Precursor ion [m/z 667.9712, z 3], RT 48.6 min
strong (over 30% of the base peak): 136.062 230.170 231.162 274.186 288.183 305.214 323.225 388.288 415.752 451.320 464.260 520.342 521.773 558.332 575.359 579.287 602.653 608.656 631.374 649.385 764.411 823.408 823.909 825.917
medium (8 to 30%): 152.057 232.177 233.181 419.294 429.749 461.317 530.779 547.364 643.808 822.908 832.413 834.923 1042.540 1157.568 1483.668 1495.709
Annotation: 231.162 -> b1++, 288.183 -> b2++, 305.214 -> whole tag, 429.749 -> b4++, 451.320 -> y1+, 461.317 -> b1+, 464.260 -> b5-H3PO4++, 520.342 -> y2-H3PO4+, 521.773 -> b6-H3PO4++, 547.364 -> a2+, 558.332 -> b2-NH3+, 575.359 -> b2+, 579.287 -> b7-H3PO4++, 643.808 -> b8-H3PO4++, 649.385 -> y3-H3PO4+, 764.411 -> y4-H3PO4+, 1042.540 -> b6-H3PO4+, 1157.568 -> b7-H3PO4+
What it could be: {"[TMTpro]-RNPWS[Phospho]DDES[Phospho]K[TMTpro]": "secure, 99%"}
Modifications: a TMTpro tag on the N-terminus, phosphorylation on S5, phosphorylation on S9 and a TMTpro tag on K10 | Chemical formula: C67[13C]14H128N18[15N]4O32P2 | Theoretical neutral mass: 2000.8891 Da | Error: +1.3 ppm | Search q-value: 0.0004 | Species: Mus musculus

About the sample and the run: The sample was obtained from Mus musculus. Recorded for this sample: run type: fraction series; material: leukemia cells from xenograft; health: CRLF2-rearranged Ph-like B-cell acute lymphoblastic leukemia; treatment: ruxolitinib in vivo; extract: TiO2 phosphopeptide enrichment; mixed channels: ruxolitinib 0, 3, 7, 28, 56 days in two xenograft models; fraction: 12. The digest was prepared with trypsin. Tandem mass spectra were obtained on Q Exactive HF by means of HCD fragmentation.